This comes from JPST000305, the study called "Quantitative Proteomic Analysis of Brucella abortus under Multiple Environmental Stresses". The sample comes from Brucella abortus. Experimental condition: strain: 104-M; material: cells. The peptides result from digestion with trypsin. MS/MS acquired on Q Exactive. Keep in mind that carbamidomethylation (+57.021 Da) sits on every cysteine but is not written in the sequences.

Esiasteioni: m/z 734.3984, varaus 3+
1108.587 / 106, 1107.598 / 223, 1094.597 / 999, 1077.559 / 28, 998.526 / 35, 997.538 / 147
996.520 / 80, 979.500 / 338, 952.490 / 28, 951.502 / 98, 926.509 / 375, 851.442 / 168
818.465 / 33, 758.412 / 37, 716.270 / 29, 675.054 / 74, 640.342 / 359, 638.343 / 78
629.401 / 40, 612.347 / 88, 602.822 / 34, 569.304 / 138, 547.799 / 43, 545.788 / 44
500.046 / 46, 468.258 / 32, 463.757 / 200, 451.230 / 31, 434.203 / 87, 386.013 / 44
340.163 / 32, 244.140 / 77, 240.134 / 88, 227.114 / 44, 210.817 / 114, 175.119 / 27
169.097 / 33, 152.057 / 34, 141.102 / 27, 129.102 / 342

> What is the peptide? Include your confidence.
  SRPVEAPNQKPAPAASAEKPR, very strong

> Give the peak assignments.
175.12 -> y1+, 758.41 -> y7+, 926.51 -> y9+, 463.76 -> y9++, 997.54 -> y10+, 1094.60 -> y11+, 547.80 -> y11++, 244.14 -> b2+, 569.30 -> b5+, 640.34 -> b6+, 851.44 -> b8+, 979.50 -> b9+, 1107.60 -> b10+, 602.82 -> b11++, 638.34 -> b12++, 1077.56 -> y11-NH3+, 227.11 -> b2-NH3+, 545.79 -> b10-NH3++, 612.35 -> a6+, 951.50 -> a9+, 141.10 -> int AP-CO, 169.10 -> int AP, 240.13 -> int APA, 340.16 -> int PNQ, 468.26 -> int PNQK

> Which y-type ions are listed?
y1, y7, y9, y10 and y11.

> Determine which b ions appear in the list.
b2, b5, b6, b8, b9, b10, b11 and b12.

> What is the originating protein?
Kinesin (BruAb1_1029, Q57DA5), residues 1387 to 1407.

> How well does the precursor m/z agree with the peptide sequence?
Error in ppm: +1.0 (calculated m/z 734.3977).